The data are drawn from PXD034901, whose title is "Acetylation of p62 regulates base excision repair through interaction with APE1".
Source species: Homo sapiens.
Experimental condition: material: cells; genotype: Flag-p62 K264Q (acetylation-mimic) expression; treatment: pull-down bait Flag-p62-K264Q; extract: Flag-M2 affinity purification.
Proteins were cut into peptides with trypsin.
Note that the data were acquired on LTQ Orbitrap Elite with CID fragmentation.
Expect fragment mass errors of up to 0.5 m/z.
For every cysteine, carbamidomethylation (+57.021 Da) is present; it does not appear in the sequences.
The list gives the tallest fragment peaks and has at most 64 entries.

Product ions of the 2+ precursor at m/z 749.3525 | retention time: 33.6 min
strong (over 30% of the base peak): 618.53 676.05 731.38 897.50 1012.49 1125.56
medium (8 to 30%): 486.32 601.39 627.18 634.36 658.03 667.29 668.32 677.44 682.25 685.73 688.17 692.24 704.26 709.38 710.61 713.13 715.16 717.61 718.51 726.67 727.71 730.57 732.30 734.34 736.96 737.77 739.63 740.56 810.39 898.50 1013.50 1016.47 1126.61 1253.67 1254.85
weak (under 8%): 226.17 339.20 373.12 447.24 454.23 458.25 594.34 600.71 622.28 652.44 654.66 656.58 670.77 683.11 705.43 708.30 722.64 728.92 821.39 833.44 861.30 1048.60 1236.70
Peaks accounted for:
  676.05 y12^2
  1012.49 y9
  897.50 y8
  618.53 y11-H2O^2
  1125.56 y10
  709.38 y6
  1253.67 y11
  1126.61 y10 13C
  1013.50 y9 13C
  601.39 b5
  898.50 y8 13C
  810.39 y7
  486.32 b4
  1254.85 y11 13C
  594.34 y5
  373.12 b3
  447.24 y4
  458.25 a4
Candidates, best first:
* FPQLDSTS[Formyl]FANSR, probability 0.75
* FPQLDSTSFANS[Formyl]R, probability 0.10
Organism: Homo sapiens